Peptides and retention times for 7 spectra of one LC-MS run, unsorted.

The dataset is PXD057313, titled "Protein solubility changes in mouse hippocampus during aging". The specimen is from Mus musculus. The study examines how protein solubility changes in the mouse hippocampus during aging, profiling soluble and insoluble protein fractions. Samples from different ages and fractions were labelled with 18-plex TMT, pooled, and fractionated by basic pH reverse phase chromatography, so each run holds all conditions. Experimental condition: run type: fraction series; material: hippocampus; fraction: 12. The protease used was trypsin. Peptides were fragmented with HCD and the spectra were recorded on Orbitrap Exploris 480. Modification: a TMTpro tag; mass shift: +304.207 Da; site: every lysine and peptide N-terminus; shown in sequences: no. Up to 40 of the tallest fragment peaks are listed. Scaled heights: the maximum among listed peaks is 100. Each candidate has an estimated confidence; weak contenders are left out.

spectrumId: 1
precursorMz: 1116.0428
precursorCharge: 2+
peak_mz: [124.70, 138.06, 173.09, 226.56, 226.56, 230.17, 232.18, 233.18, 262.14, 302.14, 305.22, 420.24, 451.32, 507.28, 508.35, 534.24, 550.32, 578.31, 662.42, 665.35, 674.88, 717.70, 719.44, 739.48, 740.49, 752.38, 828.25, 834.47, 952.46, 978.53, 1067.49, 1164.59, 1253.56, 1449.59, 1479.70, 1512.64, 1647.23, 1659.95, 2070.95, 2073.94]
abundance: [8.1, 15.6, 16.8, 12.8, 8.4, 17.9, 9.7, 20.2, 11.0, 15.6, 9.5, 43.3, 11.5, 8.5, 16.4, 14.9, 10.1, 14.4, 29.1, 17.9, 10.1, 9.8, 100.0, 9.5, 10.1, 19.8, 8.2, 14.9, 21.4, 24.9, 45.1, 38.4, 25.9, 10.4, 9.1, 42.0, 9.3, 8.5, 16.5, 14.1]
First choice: DSASSAEDGEGSDGPGGK
Reliability: 0.99
Peak identities:
ion	m/z
intact tag	305.22
b1	420.24
y1	451.32
b2	507.28
y2	508.35
a3	550.32
b3	578.31
y4	662.42
b4	665.35
y5	719.44
b5	752.38
y6	834.47
b7	952.46
y8	978.53
b8	1067.49
y10	1164.59
b10	1253.56
y13	1479.70
b13	1512.64
RT (min): 47.4

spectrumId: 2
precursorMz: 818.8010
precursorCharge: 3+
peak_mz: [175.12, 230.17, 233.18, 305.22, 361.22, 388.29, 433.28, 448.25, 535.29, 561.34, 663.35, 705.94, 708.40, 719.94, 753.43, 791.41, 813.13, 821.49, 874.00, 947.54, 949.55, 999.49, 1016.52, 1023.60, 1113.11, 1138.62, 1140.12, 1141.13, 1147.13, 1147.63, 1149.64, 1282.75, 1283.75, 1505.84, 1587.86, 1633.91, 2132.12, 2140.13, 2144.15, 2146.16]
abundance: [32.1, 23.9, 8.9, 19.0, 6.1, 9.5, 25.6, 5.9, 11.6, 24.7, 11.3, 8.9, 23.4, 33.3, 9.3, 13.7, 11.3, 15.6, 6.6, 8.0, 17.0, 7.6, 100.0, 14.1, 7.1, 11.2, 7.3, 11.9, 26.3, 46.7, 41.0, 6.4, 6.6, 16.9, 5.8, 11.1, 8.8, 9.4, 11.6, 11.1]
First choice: QQFLQGKPQQQSSSVR
Reliability: 0.99
Peak identities:
ion	m/z
y1	175.12
intact tag	305.22
y3	361.22
b1	433.28
y4	448.25
y5	535.29
b2	561.34
y6	663.35
b3	708.40
b7^2+	719.94
y11^2+	753.43
y7	791.41
prec-NH3^3+	813.13
b4	821.49
y13^2+	874.00
y14^2+	947.54
b5	949.55
y9-NH3	999.49
y9	1016.52
y11	1505.84
y12	1633.91
RT (min): 78.5

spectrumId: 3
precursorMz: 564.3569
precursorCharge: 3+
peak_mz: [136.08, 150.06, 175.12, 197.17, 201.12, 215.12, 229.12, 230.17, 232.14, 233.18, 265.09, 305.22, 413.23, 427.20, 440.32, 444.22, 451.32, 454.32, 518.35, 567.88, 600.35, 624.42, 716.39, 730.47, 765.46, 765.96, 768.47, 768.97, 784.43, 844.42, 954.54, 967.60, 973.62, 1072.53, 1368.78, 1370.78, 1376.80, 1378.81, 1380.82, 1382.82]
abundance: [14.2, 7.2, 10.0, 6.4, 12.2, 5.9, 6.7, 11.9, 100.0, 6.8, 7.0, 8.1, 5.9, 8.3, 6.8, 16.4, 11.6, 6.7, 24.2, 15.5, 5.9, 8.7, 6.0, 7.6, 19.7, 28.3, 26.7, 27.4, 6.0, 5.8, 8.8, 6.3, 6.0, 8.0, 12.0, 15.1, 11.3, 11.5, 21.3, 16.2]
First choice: KGIQVLPDGR
Reliability: 0.99
Peak identities:
ion	m/z
y1	175.12
y2-NH3	215.12
y2	232.14
intact tag	305.22
y4-NH3	427.20
y4	444.22
b3^2+	454.32
b4^2+	518.35
b5^2+	567.88
b6^2+	624.42
b8^2+	730.47
y7	784.43
y9	954.54
RT (min): 85.7

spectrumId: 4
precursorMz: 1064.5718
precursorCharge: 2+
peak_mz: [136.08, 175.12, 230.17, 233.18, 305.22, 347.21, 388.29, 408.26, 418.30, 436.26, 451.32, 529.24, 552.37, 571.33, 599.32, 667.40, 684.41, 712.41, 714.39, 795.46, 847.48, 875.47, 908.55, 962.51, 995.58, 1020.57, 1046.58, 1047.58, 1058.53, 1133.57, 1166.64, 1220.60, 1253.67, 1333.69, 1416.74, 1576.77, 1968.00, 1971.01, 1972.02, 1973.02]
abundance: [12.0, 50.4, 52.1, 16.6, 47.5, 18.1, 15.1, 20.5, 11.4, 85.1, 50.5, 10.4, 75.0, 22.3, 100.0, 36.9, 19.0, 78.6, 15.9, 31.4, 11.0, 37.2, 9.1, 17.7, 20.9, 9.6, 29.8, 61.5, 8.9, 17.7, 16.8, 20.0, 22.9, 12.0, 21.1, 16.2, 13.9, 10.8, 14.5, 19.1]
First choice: MYIYSGNSLQDTK
Reliability: 0.99
Peak identities:
ion	m/z
immonium Y	136.08
intact tag	305.22
a1	408.26
b1	436.26
y1	451.32
y2	552.37
a2	571.33
b2	599.32
y3	667.40
a3	684.41
b3	712.41
y4	795.46
a4	847.48
b4	875.47
y5	908.55
b5	962.51
y6	995.58
b7	1133.57
y8	1166.64
b8	1220.60
y9	1253.67
b9	1333.69
y10	1416.74
b11	1576.77
RT (min): 90.6

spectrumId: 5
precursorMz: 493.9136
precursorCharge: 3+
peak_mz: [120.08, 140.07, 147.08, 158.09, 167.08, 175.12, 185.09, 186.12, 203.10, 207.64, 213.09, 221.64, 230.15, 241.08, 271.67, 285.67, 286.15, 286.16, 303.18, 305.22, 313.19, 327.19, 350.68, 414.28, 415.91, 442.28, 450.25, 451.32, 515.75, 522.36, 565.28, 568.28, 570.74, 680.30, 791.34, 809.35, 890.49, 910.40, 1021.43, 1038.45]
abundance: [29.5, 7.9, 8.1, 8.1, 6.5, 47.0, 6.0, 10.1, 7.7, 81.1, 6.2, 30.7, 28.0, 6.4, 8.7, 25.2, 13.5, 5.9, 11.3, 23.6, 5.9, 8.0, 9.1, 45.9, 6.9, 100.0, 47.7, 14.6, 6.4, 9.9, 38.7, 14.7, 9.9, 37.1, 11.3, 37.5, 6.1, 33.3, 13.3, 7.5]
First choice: HQTEDDFQR
Reliability: 0.99
Peak identities:
ion	m/z
immonium F	120.08
y1-NH3	158.09
y1	175.12
b1^2+	221.64
b2^2+	285.67
y2-NH3	286.15
y2	303.18
intact tag	305.22
b3-H2O^2+	327.19
a1	414.28
b1	442.28
y3	450.25
b6^2+	515.75
y4	565.28
y5	680.30
y6-H2O	791.34
y6	809.35
y7	910.40
y8-NH3	1021.43
y8	1038.45
RT (min): 15.9

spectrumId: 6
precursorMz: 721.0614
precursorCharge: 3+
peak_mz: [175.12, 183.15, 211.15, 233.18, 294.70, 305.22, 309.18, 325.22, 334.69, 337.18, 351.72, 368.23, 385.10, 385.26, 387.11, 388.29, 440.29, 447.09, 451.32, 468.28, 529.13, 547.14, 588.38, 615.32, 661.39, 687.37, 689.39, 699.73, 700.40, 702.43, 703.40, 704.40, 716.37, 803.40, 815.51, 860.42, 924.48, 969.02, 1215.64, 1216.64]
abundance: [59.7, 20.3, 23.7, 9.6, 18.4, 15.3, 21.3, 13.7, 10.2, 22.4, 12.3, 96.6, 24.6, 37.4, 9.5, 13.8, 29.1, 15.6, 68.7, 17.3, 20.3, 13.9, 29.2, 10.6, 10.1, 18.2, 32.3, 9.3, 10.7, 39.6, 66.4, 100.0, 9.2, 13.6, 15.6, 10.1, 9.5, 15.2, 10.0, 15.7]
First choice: YM[Oxidation]TSGQGSLTLNHK
Reliability: 0.99
Peak identities:
ion	m/z
y2^2+	294.70
intact tag	305.22
y3^2+	351.72
a1	440.29
y1	451.32
b1	468.28
y2	588.38
b2	615.32
prec-CH4SO^3+	699.73
y3	702.43
b3	716.37
b4	803.40
y4	815.51
b5	860.42
b6-CH4SO	924.48
RT (min): 79.9

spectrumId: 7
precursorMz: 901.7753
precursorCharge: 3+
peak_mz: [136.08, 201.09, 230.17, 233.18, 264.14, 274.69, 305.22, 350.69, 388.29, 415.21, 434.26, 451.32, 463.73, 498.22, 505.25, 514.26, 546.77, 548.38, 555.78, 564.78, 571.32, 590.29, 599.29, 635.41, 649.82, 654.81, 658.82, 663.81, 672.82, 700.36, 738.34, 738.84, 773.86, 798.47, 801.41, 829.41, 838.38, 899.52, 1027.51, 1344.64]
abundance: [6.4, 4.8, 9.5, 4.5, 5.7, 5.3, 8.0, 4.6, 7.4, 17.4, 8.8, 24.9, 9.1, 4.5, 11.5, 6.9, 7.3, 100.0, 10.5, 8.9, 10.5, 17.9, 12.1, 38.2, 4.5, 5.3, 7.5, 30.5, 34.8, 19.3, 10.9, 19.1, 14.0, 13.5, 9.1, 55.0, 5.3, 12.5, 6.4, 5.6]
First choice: EHEEPTTSEMAEETYSPK
Reliability: 0.99
Peak identities:
ion	m/z
immonium Y	136.08
internal-AE	201.09
y2^2+	274.69
intact tag	305.22
b3^2+	350.69
b4^2+	415.21
b1	434.26
y1	451.32
b5^2+	463.73
b6-H2O^2+	505.25
b6^2+	514.26
y2	548.38
b7-H2O^2+	555.78
b7^2+	564.78
b2	571.32
b8-H2O^2+	599.29
y3	635.41
b9-H2O^2+	663.81
b9^2+	672.82
b3	700.36
b10^2+	738.34
b10^2+ M+1	738.84
b11^2+	773.86
y4	798.47
a4	801.41
b4	829.41
b12^2+	838.38
y5	899.52
b6	1027.51
b9	1344.64
RT (min): 86.2